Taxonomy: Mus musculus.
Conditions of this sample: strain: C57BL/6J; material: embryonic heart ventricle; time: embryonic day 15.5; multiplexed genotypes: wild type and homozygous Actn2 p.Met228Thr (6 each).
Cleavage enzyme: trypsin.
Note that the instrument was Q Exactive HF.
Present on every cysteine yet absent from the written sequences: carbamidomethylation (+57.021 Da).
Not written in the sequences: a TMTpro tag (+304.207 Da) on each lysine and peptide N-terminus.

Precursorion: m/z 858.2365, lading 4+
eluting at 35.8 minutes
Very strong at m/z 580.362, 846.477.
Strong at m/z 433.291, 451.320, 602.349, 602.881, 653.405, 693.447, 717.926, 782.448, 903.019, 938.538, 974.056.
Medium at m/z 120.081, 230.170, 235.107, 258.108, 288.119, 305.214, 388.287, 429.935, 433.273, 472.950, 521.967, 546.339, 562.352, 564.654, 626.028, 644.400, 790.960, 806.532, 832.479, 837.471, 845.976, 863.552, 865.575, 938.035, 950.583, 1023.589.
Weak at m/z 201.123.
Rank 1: QKPELTEEQLAAVTADFSGLLEK
Estimated confidence: 99%
Other possibilities: none
Formula: C135[13C]21H256N30[15N]6O48
Precursor error: -1.6 ppm
Explained intensity: 86%
Backbone bonds with an ion: 18 of 22
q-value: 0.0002
From protein: Alpha-fetoprotein (Afp, P02772)
Location: 555-577
Organism: Mus musculus
Precursor neutral mass: 3428.917 Da
Order taken from the database: P3-E4, T14-F17
Assignments: 451.320 -> y1, 580.362 -> y2, 693.447 -> y3, 806.532 -> y4, 863.552 -> y5, 950.583 -> y6, 433.273 -> b1, 865.575 -> b2, 433.291 -> b2^2, 546.339 -> b4^2, 602.881 -> b5^2, 653.405 -> b6^2, 717.926 -> b7^2, 782.448 -> b8^2, 846.477 -> b9^2, 903.019 -> b10^2, 938.538 -> b11^2, 974.056 -> b12^2, 1023.589 -> b13^2, 562.352 -> y2-18, 644.400 -> b6-18^2, 837.471 -> b9-18^2, 201.123 -> internal-VT, 235.107 -> internal-FS, 258.108 -> internal-EQ, 288.119 -> internal-TAD, 120.081 -> imm(F), 305.214 -> tag ion